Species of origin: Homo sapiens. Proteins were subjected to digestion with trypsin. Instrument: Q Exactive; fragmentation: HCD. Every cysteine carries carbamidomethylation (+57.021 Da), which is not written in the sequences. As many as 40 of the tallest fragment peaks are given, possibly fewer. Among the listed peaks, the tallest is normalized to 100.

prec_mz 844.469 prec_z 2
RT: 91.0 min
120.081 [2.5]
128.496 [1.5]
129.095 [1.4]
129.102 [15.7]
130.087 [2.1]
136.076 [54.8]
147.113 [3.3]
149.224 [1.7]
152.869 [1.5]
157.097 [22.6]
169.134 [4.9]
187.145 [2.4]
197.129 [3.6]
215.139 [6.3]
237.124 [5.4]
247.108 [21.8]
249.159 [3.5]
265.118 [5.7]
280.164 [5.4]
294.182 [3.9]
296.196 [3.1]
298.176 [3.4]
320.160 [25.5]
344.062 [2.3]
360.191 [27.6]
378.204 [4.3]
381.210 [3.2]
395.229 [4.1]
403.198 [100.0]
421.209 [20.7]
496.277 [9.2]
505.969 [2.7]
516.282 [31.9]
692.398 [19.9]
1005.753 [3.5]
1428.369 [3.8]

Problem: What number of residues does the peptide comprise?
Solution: It has 14 residues.

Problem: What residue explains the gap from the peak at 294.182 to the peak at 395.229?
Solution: With a residue mass of 101.048, threonine (T) matches the gap of 101.047.

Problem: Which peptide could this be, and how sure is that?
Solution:
#1 [+43.0058]-LYTLVTYVPVTTFK 90%

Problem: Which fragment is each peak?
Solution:
b3-H2O: 403.198
imm(Y): 136.076
b4-H2O: 516.282
internal YVP: 360.191
b2: 320.160
b1: 157.097
internal YT-H2O: 247.108
b3: 421.209
y6: 692.398
a1: 129.102
y4: 496.277
internal TL: 215.139
internal YT: 265.118
internal PVT-H2O: 280.164
internal YT-CO: 237.124
internal VP-CO: 169.134
y3-NH3: 378.204
y3: 395.229
y2: 294.182
internal VP: 197.129
internal PVT: 298.176
y1: 147.113
internal VPV: 296.196
imm(F): 120.081
internal TL-CO: 187.145
y1-NH3: 130.087

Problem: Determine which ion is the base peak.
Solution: The m/z 403.198 peak is b3-H2O, meaning the first 3 residues (LYT), charge 1+ after loss of water.

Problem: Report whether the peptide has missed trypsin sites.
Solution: None were missed.

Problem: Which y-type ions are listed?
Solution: y1, y2, y3, y4 and y6.

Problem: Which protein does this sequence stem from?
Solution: Large ribosomal subunit protein eL31 (RPL31, P62899), residues 102 to 115.